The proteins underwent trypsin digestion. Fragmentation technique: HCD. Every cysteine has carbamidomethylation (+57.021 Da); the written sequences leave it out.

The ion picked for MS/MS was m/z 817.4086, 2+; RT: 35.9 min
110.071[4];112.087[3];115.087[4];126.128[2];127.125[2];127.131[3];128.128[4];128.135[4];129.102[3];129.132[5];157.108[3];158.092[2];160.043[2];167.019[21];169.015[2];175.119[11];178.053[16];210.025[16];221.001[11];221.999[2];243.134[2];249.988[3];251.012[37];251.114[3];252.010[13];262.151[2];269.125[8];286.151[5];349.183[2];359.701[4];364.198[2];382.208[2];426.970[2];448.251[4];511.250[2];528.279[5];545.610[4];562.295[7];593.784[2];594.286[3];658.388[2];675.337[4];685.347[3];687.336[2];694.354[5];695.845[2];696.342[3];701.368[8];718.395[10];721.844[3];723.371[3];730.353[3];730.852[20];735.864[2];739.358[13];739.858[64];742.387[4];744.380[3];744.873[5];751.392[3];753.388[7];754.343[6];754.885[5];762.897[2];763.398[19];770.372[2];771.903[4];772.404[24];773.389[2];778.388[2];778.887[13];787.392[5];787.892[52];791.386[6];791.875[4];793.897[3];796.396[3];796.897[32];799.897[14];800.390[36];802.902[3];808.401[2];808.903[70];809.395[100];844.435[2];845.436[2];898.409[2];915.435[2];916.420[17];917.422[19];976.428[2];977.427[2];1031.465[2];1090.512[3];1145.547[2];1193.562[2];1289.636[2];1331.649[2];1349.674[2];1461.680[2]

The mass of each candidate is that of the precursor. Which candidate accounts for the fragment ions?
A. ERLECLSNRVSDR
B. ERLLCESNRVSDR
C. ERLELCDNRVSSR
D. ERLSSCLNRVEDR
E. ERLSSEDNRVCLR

Candidate C. b and y ions matched: 4 for A, 3 for B, 11 for C, 3 for D and 4 for E.

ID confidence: high, 98%
Identified fragments:
175.119 → y1
262.151 → y2
349.183 → y3
448.251 → y4
718.395 → y6
359.701 → y6^2
286.151 → b2
528.279 → b4
916.420 → b7
593.784 → b9^2
730.353 → b12^2
157.108 → y1-18
158.092 → y1-17
701.368 → y6-17
976.428 → y8-17
1331.649 → y11-17
744.380 → y12-17^2
269.125 → b2-17
382.208 → b3-17
511.250 → b4-17
898.409 → b7-18
721.844 → b12-17^2
808.401 → precursor-18^2
112.087 → imm(R-17)
917.422 → b7 13C
977.427 → y8-17 13C